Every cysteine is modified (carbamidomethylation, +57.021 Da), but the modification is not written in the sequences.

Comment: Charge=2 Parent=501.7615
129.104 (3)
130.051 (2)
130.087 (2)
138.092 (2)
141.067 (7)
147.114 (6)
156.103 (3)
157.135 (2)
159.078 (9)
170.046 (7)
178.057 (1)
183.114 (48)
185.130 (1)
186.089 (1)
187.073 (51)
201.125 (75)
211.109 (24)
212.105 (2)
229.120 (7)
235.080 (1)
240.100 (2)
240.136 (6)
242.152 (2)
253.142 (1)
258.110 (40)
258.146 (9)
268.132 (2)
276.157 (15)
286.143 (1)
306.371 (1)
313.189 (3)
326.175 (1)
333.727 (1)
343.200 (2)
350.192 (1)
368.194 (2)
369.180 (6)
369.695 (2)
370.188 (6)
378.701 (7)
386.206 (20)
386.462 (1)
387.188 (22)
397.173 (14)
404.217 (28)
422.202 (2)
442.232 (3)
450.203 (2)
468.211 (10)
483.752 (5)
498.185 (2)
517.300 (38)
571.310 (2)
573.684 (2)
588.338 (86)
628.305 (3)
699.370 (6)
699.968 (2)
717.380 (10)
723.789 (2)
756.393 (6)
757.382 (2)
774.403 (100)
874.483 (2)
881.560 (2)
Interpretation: EVGEAIQEK
How sure: 0.99
Molecular formula: C42H71N11O17; Calculated monoisotopic mass: 1001.5029 Da; Precursor error: +5.5 ppm; Share of listed intensity explained: 83%; Cleavages seen: 7 of 8; Residues the ladder does not order: E1-V2
Labelled peaks:
129.104: y1-H2O
130.087: y1-NH3
147.114: y1
157.135: internal-AI-CO
159.078: internal-GE-CO
185.130: internal-AI
187.073: internal-GE
201.125: a2
211.109: b2-H2O
229.120: b2
240.100: internal-QE-H2O
242.152: internal-IQ
258.110: internal-QE
258.146: a3
268.132: b3-H2O
276.157: y2
286.143: b3
313.189: internal-AIQ
350.192: y6-H2O++
378.701: y7-H2O++
386.206: y3-H2O
387.188: y3-NH3
397.173: b4-H2O
404.217: y3
442.232: internal-EAIQ
468.211: b5-H2O
517.300: y4
571.310: y5-NH3
588.338: y5
699.370: y6-H2O
717.380: y6
756.393: y7-H2O
757.382: y7-NH3
774.403: y7

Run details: Taxon: Homo sapiens. Fragmented by HCD.